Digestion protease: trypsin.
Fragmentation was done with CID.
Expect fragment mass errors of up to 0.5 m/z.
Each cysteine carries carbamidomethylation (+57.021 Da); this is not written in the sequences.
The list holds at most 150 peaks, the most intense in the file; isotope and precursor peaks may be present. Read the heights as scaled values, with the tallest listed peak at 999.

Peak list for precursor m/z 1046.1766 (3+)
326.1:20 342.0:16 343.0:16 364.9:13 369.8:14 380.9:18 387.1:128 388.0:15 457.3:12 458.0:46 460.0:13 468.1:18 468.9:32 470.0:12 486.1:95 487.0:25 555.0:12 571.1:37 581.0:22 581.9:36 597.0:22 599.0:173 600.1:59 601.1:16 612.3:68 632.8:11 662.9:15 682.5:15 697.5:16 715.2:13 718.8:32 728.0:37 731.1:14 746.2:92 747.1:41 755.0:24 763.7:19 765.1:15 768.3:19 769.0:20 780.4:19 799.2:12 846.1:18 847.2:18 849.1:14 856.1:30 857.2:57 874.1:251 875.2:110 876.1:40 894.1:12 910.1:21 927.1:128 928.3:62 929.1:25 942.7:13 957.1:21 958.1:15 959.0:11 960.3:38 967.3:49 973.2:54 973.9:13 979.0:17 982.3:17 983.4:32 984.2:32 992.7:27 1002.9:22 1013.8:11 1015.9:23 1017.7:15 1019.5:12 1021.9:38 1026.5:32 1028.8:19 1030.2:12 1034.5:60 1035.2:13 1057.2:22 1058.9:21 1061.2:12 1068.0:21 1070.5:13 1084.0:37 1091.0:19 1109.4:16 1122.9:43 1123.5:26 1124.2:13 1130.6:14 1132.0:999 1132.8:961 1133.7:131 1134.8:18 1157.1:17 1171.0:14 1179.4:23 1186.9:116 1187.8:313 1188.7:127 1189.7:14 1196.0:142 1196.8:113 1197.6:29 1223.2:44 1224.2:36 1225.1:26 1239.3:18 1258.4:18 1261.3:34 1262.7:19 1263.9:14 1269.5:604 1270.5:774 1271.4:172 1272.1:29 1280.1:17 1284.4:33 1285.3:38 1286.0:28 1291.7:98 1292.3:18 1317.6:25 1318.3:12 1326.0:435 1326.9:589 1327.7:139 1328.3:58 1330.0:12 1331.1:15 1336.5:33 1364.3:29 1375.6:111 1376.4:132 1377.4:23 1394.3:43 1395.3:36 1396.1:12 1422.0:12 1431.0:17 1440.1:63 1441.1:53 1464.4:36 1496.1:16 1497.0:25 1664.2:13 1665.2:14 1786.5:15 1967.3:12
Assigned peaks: b3 = 387.1 | b3 iso1 = 388.0 | b4 = 486.1 | b4 iso1 = 487.0 | b5 = 599.0 | b5 iso1 = 600.1 | b6 = 746.2 | b6 iso1 = 747.1 | b7-NH3 = 857.2 | b7 = 874.1 | b7 iso1 = 875.2 | y17^2 = 927.1 | y18^2 = 983.4 | y21^2 = 1132.0 | y22-H2O^2 = 1186.9 | y22^2 = 1196.0 | y23^2 = 1269.5 | b11 = 1284.4 | y24^2 = 1326.0 | y11 = 1336.5 | y25^2 or y12-H2O = 1375.6 | y12-NH3 = 1376.4 | y12-NH3 iso1 = 1377.4 | y26^2 = 1440.1
First choice: CPEVLFQPSLIGMEAAGIHETTYNSIMK
Assignment confidence: fair
Other contenders: CPEVLFQPSIIGMEAAGIHETTYNSIMK [speculative]
Mass alone cannot separate the I and L versions.
Observed mass: 3135.508 Da